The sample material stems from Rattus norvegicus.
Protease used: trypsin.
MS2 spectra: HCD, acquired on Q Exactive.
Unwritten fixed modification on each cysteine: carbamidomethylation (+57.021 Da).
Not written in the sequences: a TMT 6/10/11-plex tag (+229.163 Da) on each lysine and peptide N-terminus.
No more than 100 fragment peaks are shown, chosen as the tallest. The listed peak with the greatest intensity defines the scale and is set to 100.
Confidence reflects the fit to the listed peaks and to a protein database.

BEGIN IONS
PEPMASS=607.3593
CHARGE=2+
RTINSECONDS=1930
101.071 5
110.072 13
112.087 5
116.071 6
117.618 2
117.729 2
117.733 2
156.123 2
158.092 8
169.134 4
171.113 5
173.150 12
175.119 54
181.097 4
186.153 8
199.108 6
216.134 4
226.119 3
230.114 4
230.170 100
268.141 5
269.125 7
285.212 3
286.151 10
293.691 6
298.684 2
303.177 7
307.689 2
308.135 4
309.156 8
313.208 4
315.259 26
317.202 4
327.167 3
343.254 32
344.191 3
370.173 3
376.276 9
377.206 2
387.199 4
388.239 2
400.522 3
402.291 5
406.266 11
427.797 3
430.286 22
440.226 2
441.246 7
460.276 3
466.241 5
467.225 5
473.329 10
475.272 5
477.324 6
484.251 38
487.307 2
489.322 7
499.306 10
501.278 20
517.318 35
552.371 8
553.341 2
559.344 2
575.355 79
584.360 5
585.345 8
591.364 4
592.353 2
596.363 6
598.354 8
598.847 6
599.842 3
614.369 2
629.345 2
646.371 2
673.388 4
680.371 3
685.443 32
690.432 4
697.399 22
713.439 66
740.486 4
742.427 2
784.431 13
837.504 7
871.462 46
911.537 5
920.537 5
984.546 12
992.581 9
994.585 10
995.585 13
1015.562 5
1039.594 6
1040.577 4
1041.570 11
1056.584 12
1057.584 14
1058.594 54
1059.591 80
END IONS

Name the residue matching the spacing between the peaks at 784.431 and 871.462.
That is a gap of 87.031, so it matches serine (S) (residue mass 87.032).

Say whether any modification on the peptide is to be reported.
None to report.

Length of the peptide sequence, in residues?
Peptide length = 9 residues.

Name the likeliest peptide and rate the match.
LSSPVPTQR (confidence 0.99)

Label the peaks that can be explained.
175.12 = y1, 303.18 = y2, 501.28 = y4, 697.40 = y6, 784.43 = y7, 871.46 = y8, 343.25 = b1, 430.29 = b2, 517.32 = b3, 614.37 = b4, 713.44 = b5, 911.54 = b7, 1039.59 = b8, 158.09 = y1-17, 286.15 = y2-17, 387.20 = y3-17, 484.25 = y4-17, 680.37 = y6-17, 499.31 = b3-18, 596.36 = b4-18, 315.26 = a1, 402.29 = a2, 489.32 = a3, 685.44 = a5, 598.35 = prec-18^2, 598.85 = prec-17^2, 309.16 = int. PTQ-18, 327.17 = int. PTQ, 101.07 = Q immonium, 112.09 = R-17 immonium, 230.17 = tag ion

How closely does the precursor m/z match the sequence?
Against the calculated m/z of 607.3587, the error is +0.9 ppm.